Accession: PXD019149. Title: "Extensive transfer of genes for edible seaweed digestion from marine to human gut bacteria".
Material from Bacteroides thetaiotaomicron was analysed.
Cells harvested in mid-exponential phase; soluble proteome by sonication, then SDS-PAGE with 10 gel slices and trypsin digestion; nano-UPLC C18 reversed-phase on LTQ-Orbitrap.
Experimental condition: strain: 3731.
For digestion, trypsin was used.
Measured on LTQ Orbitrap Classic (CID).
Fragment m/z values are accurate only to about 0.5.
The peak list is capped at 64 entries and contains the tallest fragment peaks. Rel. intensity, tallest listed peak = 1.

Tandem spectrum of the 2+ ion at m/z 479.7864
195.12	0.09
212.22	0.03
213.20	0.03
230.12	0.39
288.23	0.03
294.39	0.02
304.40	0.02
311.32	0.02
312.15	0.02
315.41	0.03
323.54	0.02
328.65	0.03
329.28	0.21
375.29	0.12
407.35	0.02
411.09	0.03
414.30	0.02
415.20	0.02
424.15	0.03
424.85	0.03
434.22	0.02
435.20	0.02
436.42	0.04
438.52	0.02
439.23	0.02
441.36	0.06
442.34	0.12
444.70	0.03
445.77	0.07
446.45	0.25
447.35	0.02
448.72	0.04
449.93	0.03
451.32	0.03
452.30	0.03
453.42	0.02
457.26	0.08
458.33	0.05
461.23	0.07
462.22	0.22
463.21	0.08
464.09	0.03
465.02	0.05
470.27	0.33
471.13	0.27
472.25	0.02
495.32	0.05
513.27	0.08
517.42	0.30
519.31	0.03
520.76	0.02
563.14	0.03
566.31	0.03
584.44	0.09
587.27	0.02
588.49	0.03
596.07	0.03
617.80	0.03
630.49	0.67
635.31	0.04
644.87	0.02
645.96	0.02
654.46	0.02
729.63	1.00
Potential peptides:
#1 TQVLAASIR, 99%
Chemical formula: C41H75N13O13 | Monoisotopic mass: 957.5607 Da | Precursor error: -2.6 ppm | Matched intensity: 59% | Cleavages seen: 6 of 8 | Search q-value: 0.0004 | Protein: Probable transaldolase (tal, Q8A767) | Taxon: Bacteroides thetaiotaomicron | Observed mass: 957.558 Da | Stretches of unproven order: T1-Q2, I8-R9
Assignments: y7 729.63; y6 630.49; b2 230.12; y5 517.42; y4 446.45; b3 329.28; b4 442.34; y3 375.29; b6 584.44; b5 513.27; b5-H2O 495.32; y2 288.23; b2-H2O 212.22; y4+i 447.35; b7-NH3 654.46